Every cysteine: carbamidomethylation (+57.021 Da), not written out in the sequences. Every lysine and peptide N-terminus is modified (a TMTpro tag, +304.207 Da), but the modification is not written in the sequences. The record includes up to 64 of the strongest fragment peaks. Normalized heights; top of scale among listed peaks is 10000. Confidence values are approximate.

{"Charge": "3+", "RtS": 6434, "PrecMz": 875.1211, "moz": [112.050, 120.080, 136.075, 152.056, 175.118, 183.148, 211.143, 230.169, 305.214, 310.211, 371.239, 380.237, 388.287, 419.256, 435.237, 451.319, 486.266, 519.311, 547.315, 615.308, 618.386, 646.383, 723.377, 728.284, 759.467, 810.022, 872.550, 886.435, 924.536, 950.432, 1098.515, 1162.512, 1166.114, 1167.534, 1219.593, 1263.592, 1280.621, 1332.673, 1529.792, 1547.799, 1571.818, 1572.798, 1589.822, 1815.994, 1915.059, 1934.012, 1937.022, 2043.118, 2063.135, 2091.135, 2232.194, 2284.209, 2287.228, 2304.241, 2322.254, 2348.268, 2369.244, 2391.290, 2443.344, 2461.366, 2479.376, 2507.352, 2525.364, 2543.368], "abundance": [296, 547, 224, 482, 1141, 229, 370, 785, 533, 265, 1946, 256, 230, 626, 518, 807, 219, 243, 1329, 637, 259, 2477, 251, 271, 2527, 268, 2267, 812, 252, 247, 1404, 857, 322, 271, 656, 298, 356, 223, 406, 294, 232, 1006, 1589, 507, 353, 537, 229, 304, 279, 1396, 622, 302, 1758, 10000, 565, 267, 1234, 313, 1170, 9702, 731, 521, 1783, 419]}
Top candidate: NQVIIPLVLS(+79.97)PDRDEDLM(+15.99)R 99%
Modifications: phosphorylation on S10 and oxidation on M18
Molecular formula: C104[13C]7H189N28[15N]2O38PS
Mass error: +0.1 ppm
Explained intensity: 32%
Bonds covered: 9 of 18
Taxon: Mus musculus
Observed mass: 2622.341 Da
Fragment assignments: [(175.118, "y1"), (305.214, "cleaved tag"), (310.211, "PLV internal"), (371.239, "y3-CH4SO"), (419.256, "b1"), (435.237, "y3"), (486.266, "y4-CH4SO"), (547.315, "b2"), (615.308, "y5-CH4SO"), (618.386, "a3"), (646.383, "b3"), (728.284, "PDRDED internal"), (759.467, "b4"), (872.550, "b5"), (886.435, "y7-CH4SO"), (950.432, "y7"), (1098.515, "y9-CH4SO"), (1162.512, "y9"), (2091.135, "b16-H3PO4")]

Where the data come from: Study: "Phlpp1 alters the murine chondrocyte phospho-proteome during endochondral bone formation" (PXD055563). Sample species: Mus musculus. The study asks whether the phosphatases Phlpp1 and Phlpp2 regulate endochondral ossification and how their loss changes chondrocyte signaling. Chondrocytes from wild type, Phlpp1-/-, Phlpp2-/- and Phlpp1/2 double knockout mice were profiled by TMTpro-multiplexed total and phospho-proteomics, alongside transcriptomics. Experimental condition: material: chondrocytes; extract: phosphopeptide enriched (Fe-NTA); fraction: 01. Digest: trypsin. The mass spectrometer used for acquisition was Orbitrap Fusion Lumos.